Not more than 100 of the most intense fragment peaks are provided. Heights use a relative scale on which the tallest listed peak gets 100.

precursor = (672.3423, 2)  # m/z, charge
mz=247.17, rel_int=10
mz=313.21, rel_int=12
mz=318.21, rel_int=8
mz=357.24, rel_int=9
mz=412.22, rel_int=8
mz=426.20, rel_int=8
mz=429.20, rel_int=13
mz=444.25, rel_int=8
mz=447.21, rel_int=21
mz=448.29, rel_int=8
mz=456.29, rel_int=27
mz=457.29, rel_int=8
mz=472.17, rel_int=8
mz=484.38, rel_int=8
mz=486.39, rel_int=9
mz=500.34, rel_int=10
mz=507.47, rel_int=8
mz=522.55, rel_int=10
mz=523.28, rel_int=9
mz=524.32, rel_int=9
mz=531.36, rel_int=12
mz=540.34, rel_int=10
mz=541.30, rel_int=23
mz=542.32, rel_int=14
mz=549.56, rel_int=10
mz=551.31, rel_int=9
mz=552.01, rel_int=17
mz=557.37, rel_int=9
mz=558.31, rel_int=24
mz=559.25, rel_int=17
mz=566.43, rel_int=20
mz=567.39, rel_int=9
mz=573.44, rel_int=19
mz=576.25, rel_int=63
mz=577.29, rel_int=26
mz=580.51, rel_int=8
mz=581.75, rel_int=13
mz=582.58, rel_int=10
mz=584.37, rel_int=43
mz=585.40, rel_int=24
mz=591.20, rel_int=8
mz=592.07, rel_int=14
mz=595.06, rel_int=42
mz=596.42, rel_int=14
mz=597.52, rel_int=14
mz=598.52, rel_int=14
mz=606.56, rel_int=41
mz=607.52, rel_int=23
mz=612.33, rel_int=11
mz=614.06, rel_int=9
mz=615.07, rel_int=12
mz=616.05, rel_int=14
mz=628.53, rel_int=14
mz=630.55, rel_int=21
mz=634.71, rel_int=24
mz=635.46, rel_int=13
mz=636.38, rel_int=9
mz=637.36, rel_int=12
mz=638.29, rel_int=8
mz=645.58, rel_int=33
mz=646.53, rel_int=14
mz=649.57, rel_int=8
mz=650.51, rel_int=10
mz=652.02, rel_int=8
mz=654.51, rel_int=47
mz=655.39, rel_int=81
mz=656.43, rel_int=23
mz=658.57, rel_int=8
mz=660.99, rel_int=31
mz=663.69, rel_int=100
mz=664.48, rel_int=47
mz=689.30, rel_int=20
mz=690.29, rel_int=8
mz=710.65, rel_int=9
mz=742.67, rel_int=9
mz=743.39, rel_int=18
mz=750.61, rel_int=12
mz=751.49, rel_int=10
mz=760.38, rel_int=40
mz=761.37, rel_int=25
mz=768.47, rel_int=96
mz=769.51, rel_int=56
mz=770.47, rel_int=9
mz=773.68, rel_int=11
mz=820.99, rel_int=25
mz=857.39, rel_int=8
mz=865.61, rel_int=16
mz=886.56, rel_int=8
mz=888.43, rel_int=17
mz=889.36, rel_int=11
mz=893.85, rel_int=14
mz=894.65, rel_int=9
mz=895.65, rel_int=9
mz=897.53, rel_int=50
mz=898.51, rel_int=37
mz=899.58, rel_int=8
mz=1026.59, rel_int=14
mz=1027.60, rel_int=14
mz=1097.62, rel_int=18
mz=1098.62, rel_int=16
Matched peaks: 247.17 -> y2, 318.21 -> y3, 447.21 -> y4, 576.25 -> y5, 689.30 -> y6, 760.38 -> y7, 888.43 -> y8, 357.24 -> b3, 456.29 -> b4, 584.37 -> b5, 655.39 -> b6, 768.47 -> b7, 897.53 -> b8, 1026.59 -> b9, 1097.62 -> b10, 606.56 -> b11^2+, 429.20 -> y4-18, 743.39 -> y7-17, 566.43 -> b5-18, 637.36 -> b6-18, 558.31 -> y10^2+ or y5-18, 663.69 -> precursor-18^2+, 448.29 -> y4 M+1, 457.29 -> b4 M+1, 577.29 -> y5 M+1, 656.43 -> b6 M+1, 690.29 -> y6 M+1, 761.37 -> y7 M+1, 769.51 -> b7 M+1, 889.36 -> y8 M+1
Best hit: LDKVQALEEANN
Match confidence: 99%
Chemical formula: C56H94N16O22; Theoretical neutral mass: 1342.6729 Da; Precursor error: -2.1 ppm; Share of listed intensity explained: 48%; Cleavages seen: 9 of 11; Taxon: Homo sapiens; Observed mass: 1342.670 Da; Order not shown by the fragments: L1-K3

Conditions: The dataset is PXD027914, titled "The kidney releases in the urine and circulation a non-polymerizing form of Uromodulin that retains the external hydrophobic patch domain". The sample derives from Homo sapiens. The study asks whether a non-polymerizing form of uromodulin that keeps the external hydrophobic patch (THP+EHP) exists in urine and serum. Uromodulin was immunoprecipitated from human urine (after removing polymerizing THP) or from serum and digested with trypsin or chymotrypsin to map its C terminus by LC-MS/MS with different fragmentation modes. Enzymatic digestion was performed using chymotrypsin. The spectra were recorded with CID fragmentation. Fragment masses are of low resolution, good to about 0.5 m/z.